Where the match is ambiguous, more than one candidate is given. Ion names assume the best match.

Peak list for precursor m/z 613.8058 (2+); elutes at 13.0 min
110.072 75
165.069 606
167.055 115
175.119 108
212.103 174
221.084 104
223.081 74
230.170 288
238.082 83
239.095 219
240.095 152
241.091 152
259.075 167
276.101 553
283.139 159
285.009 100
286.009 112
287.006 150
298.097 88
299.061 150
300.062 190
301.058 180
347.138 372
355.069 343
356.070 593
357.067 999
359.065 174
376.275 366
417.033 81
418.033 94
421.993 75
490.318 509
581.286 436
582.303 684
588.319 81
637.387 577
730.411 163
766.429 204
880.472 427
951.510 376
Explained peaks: 376.275 y1 +K[+229.1629], 490.318 y2 +N, 637.387 y3 +F, 766.429 y4 +E, 880.472 y5 +N, 951.510 y6 +A, 276.101 b2 +M[+15.9949]Q, 347.138 b3 +A, 212.103 b2-CH4SO, 259.075 b2-NH3, 283.139 b3-CH4SO, 230.170 tag ion
Candidates, best first:
  M[+15.9949]QANEFNK[+229.1629] [99%]
Modified residues: oxidation on M1 and a TMT 6/10/11-plex tag on K8 | Formula: C49[13C]4H84N13[15N]O17S | Bonds covered: 6 of 7 | Protein: Large ribosomal subunit protein uL29 (rpmC, A0A6P1ZGC1) | Residues whose order the peaks leave open: M1-Q2

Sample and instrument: Sample origin: Oceanidesulfovibrio marinus. The digest was prepared with trypsin. Measured on Q Exactive Plus (HCD).